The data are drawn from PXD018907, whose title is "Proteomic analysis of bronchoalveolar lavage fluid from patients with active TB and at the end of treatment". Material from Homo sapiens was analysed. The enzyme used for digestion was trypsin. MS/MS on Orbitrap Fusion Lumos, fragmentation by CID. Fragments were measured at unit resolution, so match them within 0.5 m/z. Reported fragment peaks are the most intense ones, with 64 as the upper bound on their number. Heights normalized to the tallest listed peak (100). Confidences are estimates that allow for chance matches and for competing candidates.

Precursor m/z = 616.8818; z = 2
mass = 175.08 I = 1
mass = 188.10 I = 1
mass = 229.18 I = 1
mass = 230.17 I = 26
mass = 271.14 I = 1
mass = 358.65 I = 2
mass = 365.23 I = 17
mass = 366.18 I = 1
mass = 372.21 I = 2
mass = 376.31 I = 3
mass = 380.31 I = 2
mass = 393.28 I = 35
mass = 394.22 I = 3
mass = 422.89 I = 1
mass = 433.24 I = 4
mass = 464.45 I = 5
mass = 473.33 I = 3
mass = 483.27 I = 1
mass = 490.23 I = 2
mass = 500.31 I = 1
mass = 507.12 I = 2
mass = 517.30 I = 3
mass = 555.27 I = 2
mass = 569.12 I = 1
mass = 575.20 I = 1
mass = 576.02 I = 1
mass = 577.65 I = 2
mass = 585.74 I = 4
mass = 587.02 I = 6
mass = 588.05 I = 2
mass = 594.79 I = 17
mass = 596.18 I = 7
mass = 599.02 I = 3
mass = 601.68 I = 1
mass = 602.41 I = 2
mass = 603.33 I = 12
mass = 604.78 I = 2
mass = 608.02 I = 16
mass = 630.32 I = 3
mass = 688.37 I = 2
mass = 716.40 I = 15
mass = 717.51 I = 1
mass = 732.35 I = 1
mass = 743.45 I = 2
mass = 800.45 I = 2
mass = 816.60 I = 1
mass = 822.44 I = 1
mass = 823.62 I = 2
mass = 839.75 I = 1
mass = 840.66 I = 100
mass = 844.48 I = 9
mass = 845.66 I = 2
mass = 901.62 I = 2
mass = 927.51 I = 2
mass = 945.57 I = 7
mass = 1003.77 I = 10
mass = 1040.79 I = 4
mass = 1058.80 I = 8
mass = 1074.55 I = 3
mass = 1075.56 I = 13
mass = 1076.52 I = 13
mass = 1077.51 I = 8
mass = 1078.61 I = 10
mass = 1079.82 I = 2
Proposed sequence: [TMT6plex]-YPLIQTLR
Certainty: secure, 99%
Other possibilities: none found
Formula: C55[13C]4H98N13[15N]O14
Mass error: -0.1 ppm
Bonds covered: 7 of 7
Protein match: Chitotriosidase-1 (CHIT1, Q13231)
Location: 375-382
Organism: Homo sapiens
Residues the ladder does not order: none
Ion assignments: 365.23 a1 | 393.28 b1 | 394.22 b1 13C | 517.30 y4 | 603.33 b3 | 608.02 prec-H2O^2 | 630.32 y5 | 716.40 b4 | 717.51 b4 13C | 743.45 y6 | 823.62 y7-NH3 | 840.66 y7 | 844.48 b5 | 845.66 b5 13C | 927.51 b6-H2O | 945.57 b6 | 1040.79 b7-H2O | 1058.80 b7